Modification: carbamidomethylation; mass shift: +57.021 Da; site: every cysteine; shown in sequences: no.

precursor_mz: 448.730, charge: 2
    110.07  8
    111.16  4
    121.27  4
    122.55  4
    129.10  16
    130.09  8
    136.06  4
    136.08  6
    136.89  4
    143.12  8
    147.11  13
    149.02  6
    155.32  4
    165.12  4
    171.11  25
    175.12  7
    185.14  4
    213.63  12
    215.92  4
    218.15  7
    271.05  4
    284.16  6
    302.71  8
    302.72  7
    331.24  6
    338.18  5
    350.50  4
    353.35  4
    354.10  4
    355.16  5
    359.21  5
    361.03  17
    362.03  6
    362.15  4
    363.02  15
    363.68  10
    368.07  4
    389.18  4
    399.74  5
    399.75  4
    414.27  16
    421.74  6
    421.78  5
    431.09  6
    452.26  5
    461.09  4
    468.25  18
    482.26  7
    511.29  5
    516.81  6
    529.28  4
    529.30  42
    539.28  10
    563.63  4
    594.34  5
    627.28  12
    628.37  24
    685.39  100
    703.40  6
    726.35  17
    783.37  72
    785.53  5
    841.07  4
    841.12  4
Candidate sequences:
#1 LGVDT(ph)IAK | 99%
Mods: phosphorylation on T5 | Elemental formula: C36H66N9O15P | Intensity explained: 61% | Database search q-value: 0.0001 | Measured neutral mass: 895.445 Da
Annotation: y(7)-98 at 685.39 | y(7) at 783.37 | y(5)-98 at 529.30 | b(2) at 171.11 | y(6)-98 at 628.37 | b(5)-98 at 468.25 | y(6) at 726.35 | y(4)-98 at 414.27 | y(1)-18 at 129.10 | y(1) at 147.11 | y(5) at 627.28 | y(6)^2+ at 363.68 | a(2) at 143.12 | y(1)-17 at 130.09 | y(2) at 218.15 | y(3) at 331.24 | p-98^2+ at 399.74 | y(6)-17^2+ at 355.16

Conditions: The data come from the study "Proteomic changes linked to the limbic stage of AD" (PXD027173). The sample was taken from Homo sapiens. Conditions of this sample: material: brain tissue, perirhinal cortex; clinical group: Alzheimer's disease (Braak stage III-IV); extract: Fe(III)-IMAC phosphopeptide enrichment. Protease: trypsin. Mass spectrometer Q Exactive HF, fragmentation HCD.